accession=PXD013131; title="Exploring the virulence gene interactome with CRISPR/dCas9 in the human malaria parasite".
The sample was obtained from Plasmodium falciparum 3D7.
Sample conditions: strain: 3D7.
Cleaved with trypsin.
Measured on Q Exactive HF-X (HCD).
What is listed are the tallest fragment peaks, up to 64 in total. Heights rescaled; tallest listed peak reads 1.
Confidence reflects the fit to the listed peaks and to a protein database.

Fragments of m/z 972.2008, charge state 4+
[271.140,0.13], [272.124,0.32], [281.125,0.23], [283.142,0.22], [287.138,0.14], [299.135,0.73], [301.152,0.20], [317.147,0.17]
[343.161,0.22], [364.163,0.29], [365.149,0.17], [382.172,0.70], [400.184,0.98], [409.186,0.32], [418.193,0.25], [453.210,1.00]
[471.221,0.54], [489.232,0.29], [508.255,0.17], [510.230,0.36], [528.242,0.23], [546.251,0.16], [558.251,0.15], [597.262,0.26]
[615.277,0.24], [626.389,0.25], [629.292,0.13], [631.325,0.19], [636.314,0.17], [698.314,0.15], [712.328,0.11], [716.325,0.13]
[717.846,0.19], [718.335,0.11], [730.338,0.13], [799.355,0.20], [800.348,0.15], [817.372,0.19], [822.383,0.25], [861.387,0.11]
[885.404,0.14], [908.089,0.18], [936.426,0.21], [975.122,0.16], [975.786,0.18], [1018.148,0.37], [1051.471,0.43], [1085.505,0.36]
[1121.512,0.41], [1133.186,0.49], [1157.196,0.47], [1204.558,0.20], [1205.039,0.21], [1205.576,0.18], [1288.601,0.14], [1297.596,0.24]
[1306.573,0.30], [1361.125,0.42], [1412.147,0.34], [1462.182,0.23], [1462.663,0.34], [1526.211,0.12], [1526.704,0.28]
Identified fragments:
409.186: y3
508.255: y4
636.314: y5
822.383: y7
936.426: y8
1121.512: y10
1306.573: y12
717.846: y13 2+
861.387: y16 2+
1204.558: y22 2+
1361.125: y26 2+
1462.182: y28 2+
975.122: y28 3+
1526.211: y30 2+
1051.471: y31 3+
1133.186: y34 3+
317.147: b4
418.193: b5
489.232: b6
546.251: b7
1288.601: y24-NH3 2+
299.135: b4-H2O
400.184: b5-H2O
471.221: b6-H2O
528.242: b7-H2O
615.277: b8-H2O
716.325: b9-H2O
817.372: b10-H2O
1526.704: y30 2+ M+1
Top candidate: GASTTAGSTTGATTGANAVQSKDETADKNAANNGEQVM(+15.99)SR, very likely
Monoisotopic mass: 3884.7679 Da
Error: +1.6 ppm
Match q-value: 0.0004
From protein: Knob-associated histidine-rich protein (PF3D7_0202000, Q9TY99)
Protein positions: 596-635
Protein's organism: Plasmodium falciparum
Residues whose order the peaks leave open: G1-T4, S8-T9, G11-A12, G15-A18, V19-E24, T25-D27, N29-A30, A31-N32, G34-E35, M38-R40